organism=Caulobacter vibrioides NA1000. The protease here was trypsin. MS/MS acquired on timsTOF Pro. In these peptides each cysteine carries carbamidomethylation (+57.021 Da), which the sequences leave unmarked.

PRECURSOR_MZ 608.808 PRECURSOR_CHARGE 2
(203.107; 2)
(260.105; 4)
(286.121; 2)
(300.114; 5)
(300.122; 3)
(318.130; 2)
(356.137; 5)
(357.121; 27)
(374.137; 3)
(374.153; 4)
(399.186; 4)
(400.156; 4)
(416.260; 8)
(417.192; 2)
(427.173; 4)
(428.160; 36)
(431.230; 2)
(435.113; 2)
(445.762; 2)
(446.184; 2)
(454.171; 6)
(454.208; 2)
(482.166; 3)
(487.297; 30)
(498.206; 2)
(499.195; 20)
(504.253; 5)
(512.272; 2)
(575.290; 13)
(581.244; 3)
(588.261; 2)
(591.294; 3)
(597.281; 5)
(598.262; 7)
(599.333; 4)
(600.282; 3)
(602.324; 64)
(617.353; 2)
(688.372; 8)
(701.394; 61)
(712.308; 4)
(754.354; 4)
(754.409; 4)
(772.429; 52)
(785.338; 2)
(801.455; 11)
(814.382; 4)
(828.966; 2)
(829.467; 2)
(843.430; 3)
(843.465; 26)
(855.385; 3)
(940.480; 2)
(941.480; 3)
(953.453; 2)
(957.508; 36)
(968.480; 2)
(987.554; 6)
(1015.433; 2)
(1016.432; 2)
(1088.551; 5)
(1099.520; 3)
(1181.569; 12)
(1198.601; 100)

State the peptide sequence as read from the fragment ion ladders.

The 2+ precursor at m/z 608.808 corresponds to a neutral mass of 1215.601 Da.

y ions in order from the C-terminus, measured from water plus a proton (19.018):
y? 416.260: +397.242 = an open gap
y? 487.297: +71.037 = A
y? 602.324: +115.027 = D
y? 701.394: +99.070 = V
y? 772.429: +71.035 = A
y? 843.465: +71.036 = A
y? 957.508: +114.043 = N
y? 1088.551: +131.043 = M
MH+ minus the last y ion: 128.06 = Q

b series from the N-terminal end, starting value H+ (1.007):
b2 260.105: +259.098 = a gap that could be C(+57.02) + V, or M + Q
b3 374.153: +114.048 = N

What the steps support is QMNAAVDA(397.242 Da); they leave the rest open.

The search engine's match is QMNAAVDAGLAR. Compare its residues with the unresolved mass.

397.242: GLAR, 397.244 by calculation
Peptide mass: 1215.603 Da (calculated).

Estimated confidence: 0.99
Peak assignments: 602.324: y6, 701.394: y7, 772.429: y8, 957.508: y10, 428.160: b4-NH3, 487.297: y5, 357.121: b3-NH3, 843.465: y9, 499.195: b5-NH3, 416.260: y4, 598.262: b6-NH3, 356.137: b3-H2O, 597.281: b6-H2O, 1088.551: y11, 427.173: b4-H2O, 712.308: b7-H2O, 260.105: b2, 374.153: b3, 498.206: b5-H2O, 953.453: b10-H2O, 940.480: y10-NH3